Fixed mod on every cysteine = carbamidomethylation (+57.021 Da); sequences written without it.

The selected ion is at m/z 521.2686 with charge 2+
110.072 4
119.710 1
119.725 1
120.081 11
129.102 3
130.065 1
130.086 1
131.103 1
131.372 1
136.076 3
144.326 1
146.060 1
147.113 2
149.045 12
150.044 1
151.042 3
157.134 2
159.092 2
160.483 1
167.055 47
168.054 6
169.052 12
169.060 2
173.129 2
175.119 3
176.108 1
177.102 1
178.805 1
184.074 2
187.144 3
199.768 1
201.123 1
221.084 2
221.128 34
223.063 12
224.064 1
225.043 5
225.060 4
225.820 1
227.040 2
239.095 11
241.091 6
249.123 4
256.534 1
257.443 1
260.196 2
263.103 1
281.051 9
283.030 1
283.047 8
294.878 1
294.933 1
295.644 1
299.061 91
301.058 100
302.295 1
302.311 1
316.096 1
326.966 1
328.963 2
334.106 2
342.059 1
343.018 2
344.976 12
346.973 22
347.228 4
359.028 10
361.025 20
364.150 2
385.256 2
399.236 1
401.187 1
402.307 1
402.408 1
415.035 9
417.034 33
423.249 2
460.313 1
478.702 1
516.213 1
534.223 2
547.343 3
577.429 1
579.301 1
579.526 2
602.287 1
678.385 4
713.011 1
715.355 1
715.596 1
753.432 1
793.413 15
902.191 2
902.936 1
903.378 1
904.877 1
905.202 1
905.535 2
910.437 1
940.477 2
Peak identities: 120.081 -> F immonium, 129.102 -> y1-H2O, 130.086 -> y1-NH3, 147.113 -> y1, 221.128 -> a2, 249.123 -> b2, 260.196 -> y2, 347.228 -> y3, 364.150 -> b3, 460.313 -> y4, 547.343 -> y5, 678.385 -> y6, 793.413 -> y7, 940.477 -> y8
Proposed sequence: TFDMSISLK
Probability correct: 0.90
Molecular formula: C46H76N10O15S; Theoretical neutral mass: 1040.5212 Da; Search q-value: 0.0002; From protein: FACT complex subunit POB3 (A0A0F7SLV7); Protein's organism: Phaffia rhodozyma; Neutral mass: 1040.523 Da; Order taken from the database: none

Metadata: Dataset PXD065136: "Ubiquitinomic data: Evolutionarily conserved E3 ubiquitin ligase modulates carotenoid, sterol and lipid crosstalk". Derived from Phaffia rhodozyma. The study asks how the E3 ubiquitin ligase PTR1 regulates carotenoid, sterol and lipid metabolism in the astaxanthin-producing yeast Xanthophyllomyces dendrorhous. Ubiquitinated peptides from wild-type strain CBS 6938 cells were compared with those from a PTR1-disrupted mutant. Sample details: strain: CBS 6938; genotype: wild type; material: cells; time: 12 h culture; extract: K-ε-GG ubiquitin remnant peptide enrichment. The protease here was trypsin. The spectra come from Q Exactive HF-X, and fragmentation was by HCD.